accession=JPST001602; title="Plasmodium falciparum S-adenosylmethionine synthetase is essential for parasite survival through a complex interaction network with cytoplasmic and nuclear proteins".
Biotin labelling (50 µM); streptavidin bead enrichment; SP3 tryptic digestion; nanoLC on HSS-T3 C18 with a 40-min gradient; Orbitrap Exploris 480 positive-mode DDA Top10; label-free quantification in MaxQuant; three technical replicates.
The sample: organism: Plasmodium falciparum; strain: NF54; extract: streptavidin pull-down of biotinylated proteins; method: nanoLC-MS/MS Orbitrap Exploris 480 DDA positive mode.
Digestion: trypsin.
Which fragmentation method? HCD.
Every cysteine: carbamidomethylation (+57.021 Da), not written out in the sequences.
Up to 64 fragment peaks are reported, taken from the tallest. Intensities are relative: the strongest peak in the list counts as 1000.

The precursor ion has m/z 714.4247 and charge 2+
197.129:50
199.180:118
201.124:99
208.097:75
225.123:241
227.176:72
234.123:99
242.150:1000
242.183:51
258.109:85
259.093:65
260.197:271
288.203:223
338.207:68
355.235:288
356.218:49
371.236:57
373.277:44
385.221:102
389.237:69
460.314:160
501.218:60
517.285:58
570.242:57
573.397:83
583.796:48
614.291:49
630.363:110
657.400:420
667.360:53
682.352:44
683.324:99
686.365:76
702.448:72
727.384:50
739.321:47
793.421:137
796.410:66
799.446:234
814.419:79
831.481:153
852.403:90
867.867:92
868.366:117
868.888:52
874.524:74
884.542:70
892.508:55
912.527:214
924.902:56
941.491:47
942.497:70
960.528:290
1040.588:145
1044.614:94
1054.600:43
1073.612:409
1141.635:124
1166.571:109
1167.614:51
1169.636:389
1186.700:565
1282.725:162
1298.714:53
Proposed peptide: LQLLEEEISLIK - confident, 99%
Elemental formula: C65H114N14O21 | Matched intensity: 47% | Observed mass: 1426.835 Da | Order taken from the database: L1-Q2, I11-K12
Fragment ions:
197.129:50 = unknown
199.180:118 = internal LL-28
201.124:99 = internal IS
208.097:75 = unknown
225.123:241 = b2-17
227.176:72 = internal LL
234.123:99 = unknown
242.150:1000 = b2
242.183:51 = unknown
258.109:85 = unknown
259.093:65 = internal EE
260.197:271 = y2
288.203:223 = unknown
338.207:68 = b3-17
355.235:288 = b3
356.218:49 = internal LLE
371.236:57 = unknown
373.277:44 = y3
385.221:102 = unknown
389.237:69 = unknown
460.314:160 = y4
501.218:60 = internal LEEE
517.285:58 = unknown
570.242:57 = unknown
573.397:83 = y5
583.796:48 = unknown
614.291:49 = unknown
630.363:110 = unknown
657.400:420 = unknown
667.360:53 = unknown
682.352:44 = unknown
683.324:99 = unknown
686.365:76 = unknown
702.448:72 = y6
727.384:50 = unknown
739.321:47 = unknown
793.421:137 = unknown
796.410:66 = unknown
799.446:234 = unknown
814.419:79 = unknown
831.481:153 = y7
852.403:90 = unknown
867.867:92 = unknown
868.366:117 = unknown
868.888:52 = unknown
874.524:74 = unknown
884.542:70 = unknown
892.508:55 = unknown
912.527:214 = unknown
924.902:56 = unknown
941.491:47 = unknown
942.497:70 = unknown
960.528:290 = y8
1040.588:145 = unknown
1044.614:94 = unknown
1054.600:43 = unknown
1073.612:409 = y9
1141.635:124 = unknown
1166.571:109 = unknown
1167.614:51 = unknown
1169.636:389 = unknown
1186.700:565 = y10
1282.725:162 = unknown
1298.714:53 = unknown